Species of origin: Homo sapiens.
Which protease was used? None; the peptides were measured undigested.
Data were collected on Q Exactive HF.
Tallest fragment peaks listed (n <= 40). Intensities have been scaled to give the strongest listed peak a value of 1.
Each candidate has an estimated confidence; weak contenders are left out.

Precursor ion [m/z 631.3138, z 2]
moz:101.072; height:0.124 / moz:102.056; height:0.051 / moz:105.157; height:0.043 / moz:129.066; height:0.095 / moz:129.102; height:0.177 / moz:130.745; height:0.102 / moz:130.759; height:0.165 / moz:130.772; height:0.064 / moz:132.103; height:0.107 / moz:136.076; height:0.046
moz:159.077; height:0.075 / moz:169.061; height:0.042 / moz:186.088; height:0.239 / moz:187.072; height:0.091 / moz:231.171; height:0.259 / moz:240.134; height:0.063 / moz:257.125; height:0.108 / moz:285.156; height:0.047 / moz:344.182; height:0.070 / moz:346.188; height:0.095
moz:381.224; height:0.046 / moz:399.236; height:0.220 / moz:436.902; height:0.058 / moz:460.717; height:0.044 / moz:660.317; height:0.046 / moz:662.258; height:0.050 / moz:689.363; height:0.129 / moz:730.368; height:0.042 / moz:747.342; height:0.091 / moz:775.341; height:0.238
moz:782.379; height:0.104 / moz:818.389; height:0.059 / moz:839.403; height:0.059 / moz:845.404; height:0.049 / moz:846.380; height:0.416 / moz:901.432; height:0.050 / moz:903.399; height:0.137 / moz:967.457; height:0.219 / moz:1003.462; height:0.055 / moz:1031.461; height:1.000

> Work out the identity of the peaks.
m/z 132.103: y1
m/z 231.171: y2
m/z 187.072: b2
m/z 662.258: b6
m/z 775.341: b7
m/z 846.380: b8
m/z 903.399: b9
m/z 1031.461: b10
m/z 169.061: b2-H2O
m/z 782.379: b8-CH4SO
m/z 839.403: b9-CH4SO
m/z 967.457: b10-CH4SO
m/z 159.077: a2
m/z 747.342: a7
m/z 818.389: a8
m/z 1003.462: a10
m/z 129.066: internal-AG
m/z 186.088: internal-GQ
m/z 257.125: internal-AGQ
m/z 285.156: internal-GQV
m/z 101.072: immonium Q
m/z 102.056: immonium E

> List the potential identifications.
GEDGRM(+15.99)IAGQVL (near certain)

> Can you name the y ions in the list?
y1 and y2.

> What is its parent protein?
Heterogeneous nuclear ribonucleoproteins C1/C2 (HNRNPC, P07910), residues 69 to 80.

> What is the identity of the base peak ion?
m/z 1031.461 is b10: the first 10 residues (GEDGRMIAGQ), charge 1+.